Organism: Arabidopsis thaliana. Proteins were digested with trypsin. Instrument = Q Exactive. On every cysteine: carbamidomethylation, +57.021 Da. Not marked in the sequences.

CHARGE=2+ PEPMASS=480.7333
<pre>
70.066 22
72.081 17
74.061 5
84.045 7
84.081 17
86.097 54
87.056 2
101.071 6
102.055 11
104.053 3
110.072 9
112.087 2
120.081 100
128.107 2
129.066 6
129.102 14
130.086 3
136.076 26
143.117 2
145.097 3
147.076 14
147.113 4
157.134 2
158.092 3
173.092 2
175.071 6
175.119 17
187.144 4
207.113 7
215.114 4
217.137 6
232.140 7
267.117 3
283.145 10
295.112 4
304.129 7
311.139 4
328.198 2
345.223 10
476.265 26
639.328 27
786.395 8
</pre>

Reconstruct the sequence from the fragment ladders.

Neutral mass 959.452 Da (precursor m/z 480.7333, 2+).

y series from the C-terminal end, starting value H2O + H+ (19.018):
y1 175.119: +156.101 = R
y2 232.140: +57.021 = G
y3 345.223: +113.083 = L/I
y4 476.265: +131.042 = M
y5 639.328: +163.063 = Y
y6 786.395: +147.067 = F
Whole peptide (MH+) minus the last y ion: 174.06 = a gap consistent with S + S

From these steps alone: <gap 174.06>FYMLGR. I and L are not distinguished.

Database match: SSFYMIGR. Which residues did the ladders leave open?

- SS: calculated 174.064, observed 174.06
The whole peptide comes to 959.453 Da, against 959.452 measured.

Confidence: firm
Matched peaks: 120.08 -> imm(F), 86.10 -> imm(L/I), 639.33 -> y5, 136.08 -> imm(Y), 476.27 -> y4, 175.12 -> y1, 147.08 -> a2, 345.22 -> y3, 283.15 -> int. FY-CO, 786.40 -> y6, 304.13 -> b3-H2O, 232.14 -> y2, 175.07 -> b2, 295.11 -> int. YM, 311.14 -> int. FY, 215.11 -> y2-NH3, 158.09 -> y1-NH3, 104.05 -> imm(M), 267.12 -> int. YM-CO, 328.20 -> y3-NH3, 112.09 -> imm(R-NH3)